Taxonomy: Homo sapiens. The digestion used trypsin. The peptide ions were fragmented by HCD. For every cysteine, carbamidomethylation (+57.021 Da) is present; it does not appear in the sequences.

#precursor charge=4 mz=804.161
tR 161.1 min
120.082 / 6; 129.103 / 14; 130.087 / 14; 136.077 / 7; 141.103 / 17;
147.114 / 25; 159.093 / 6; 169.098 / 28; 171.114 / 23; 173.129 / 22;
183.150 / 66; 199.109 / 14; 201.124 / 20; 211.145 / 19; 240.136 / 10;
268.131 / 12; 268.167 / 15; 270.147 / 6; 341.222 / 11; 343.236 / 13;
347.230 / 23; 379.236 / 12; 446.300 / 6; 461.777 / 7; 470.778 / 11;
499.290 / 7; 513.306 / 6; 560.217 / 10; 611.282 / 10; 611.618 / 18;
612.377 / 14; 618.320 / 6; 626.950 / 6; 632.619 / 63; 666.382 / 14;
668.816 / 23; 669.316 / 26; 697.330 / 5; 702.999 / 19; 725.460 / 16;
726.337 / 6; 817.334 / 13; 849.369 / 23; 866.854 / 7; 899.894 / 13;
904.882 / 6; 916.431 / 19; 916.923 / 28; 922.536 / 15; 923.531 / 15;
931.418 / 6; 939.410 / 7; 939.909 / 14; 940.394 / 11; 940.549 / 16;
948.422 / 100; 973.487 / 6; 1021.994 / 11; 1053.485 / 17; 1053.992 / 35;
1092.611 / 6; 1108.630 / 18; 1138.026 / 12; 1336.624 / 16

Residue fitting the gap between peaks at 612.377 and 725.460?
A gap of 113.083 fits leucine or isoleucine (L/I), residue mass 113.084.

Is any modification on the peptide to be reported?
Yes (oxidation on M22).

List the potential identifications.
VTGIQLLNTPAPLPTSCNPSDM[Oxidation]SHGYVTVK
Match probability: 99%
Other possibilities: none found

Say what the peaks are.
147.114: y1
347.230: y3
446.300: y4
666.382: y6
1336.624: y12
668.816: y12²⁺
849.369: y15²⁺
899.894: y16²⁺
948.422: y17²⁺
632.619: y17³⁺
1053.485: y19²⁺
726.337: y20³⁺
201.124: b2
499.290: b5
612.377: b6
725.460: b7
940.549: b9
1108.630: b11
129.103: y1-H2O
130.087: y1-NH3
611.282: y11-H2O²⁺
939.410: y17-H2O²⁺
939.909: y17-NH3²⁺
240.136: b3-H2O
922.536: b9-H2O
923.531: b9-NH3
173.129: a2
141.103: int PA-CO
169.098: int PA
171.114: int GI
183.150: int PL-CO
199.109: int TP
211.145: int PL
270.147: int TPA
341.222: int LLN
379.236: int PAPL
560.217: int PTSCN
136.077: imm. Y
669.316: y12²⁺ isotope
1053.992: y19²⁺ isotope